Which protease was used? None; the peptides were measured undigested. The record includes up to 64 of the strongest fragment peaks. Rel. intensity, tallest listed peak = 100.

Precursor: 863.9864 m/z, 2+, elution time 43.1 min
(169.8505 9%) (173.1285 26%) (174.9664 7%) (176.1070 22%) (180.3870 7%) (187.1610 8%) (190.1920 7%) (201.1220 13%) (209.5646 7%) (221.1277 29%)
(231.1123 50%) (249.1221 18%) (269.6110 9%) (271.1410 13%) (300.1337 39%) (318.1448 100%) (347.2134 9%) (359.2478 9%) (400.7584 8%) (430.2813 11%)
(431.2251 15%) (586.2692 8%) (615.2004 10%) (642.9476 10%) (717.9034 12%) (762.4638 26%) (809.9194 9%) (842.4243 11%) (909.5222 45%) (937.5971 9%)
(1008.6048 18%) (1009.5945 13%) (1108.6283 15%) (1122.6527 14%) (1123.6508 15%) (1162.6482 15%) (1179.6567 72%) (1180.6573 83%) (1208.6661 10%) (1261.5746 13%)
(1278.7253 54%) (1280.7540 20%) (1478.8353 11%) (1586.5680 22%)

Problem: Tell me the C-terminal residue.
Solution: Alanine, written A.

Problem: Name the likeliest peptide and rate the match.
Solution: FTSIVGNVFGFKALRA
Match probability: 99%
Also possible: none close

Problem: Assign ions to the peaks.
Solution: 430.28 -> y4, 762.46 -> y7, 909.52 -> y8, 1008.60 -> y9, 1122.65 -> y10, 1179.66 -> y11, 1278.73 -> y12, 1478.84 -> y14, 249.12 -> b2, 1162.65 -> y11-NH3, 231.11 -> b2-H2O, 318.14 -> b3-H2O, 431.23 -> b4-H2O, 221.13 -> a2, 173.13 -> internal SI-CO, 201.12 -> internal SI, 271.14 -> internal VGN, 1123.65 -> y10 isotope, 1180.66 -> y11 isotope

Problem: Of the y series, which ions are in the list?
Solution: y4, y7, y8, y9, y10, y11, y12 and y14.

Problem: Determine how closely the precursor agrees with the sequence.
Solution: Computed m/z 863.9856, giving +0.9 ppm error.

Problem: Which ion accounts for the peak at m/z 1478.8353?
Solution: m/z 1478.8353 is y14: the last 14 residues (SIVGNVFGFKALRA), charge 1+.